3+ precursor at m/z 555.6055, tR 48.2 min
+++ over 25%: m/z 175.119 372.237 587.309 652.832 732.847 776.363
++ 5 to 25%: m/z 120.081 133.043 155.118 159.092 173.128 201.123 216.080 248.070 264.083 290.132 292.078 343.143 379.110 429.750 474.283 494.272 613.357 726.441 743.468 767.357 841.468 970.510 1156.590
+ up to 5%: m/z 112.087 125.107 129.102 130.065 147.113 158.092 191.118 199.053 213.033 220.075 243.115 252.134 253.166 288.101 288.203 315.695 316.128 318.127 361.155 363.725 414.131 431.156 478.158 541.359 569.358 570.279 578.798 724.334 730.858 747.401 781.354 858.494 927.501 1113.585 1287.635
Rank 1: LSC[+57.0215]MWEDIRWLR
Estimated probability: 99%
Molecular formula: C74H113N21O19S2
Monoisotopic mass: 1663.7963 Da
Precursor mass error: -1.0 ppm
Matched intensity: 87%
Fragment assignments: [(175.119, "y1"), (288.203, "y2"), (474.283, "y3"), (315.695, "y4 2+"), (743.468, "y5"), (372.237, "y5 2+"), (858.494, "y6"), (429.750, "y6 2+"), (494.272, "y7 2+"), (587.309, "y8 2+"), (652.832, "y9 2+"), (732.847, "y10 2+"), (776.363, "y11 2+"), (201.123, "b2"), (361.155, "b3"), (158.092, "y1-NH3"), (613.357, "y4-NH3"), (726.441, "y5-NH3"), (363.725, "y5-NH3 2+"), (841.468, "y6-NH3"), (970.510, "y7-NH3"), (1156.590, "y8-NH3"), (578.798, "y8-NH3 2+"), (1287.635, "y9-NH3"), (724.334, "y10-NH3 2+"), (767.357, "y11-H2O 2+"), (343.143, "b3-H2O"), (173.128, "a2"), (220.075, "int SC[+57.0215]-CO"), (248.070, "int SC[+57.0215]"), (264.083, "int C[+57.0215]M-CO"), (290.132, "int MW-CO"), (292.078, "int C[+57.0215]M"), (316.128, "int WE"), (318.127, "int MW"), (379.110, "int SC[+57.0215]M"), (431.156, "int WED"), (478.158, "int C[+57.0215]MW"), (569.358, "int IRWL"), (112.087, "Imm-R-NH3"), (133.043, "Imm-C(cam)"), (159.092, "Imm-W")]

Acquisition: Recorded for this sample: run type: standard. The fragments were produced by HCD. Material: synthetic peptides.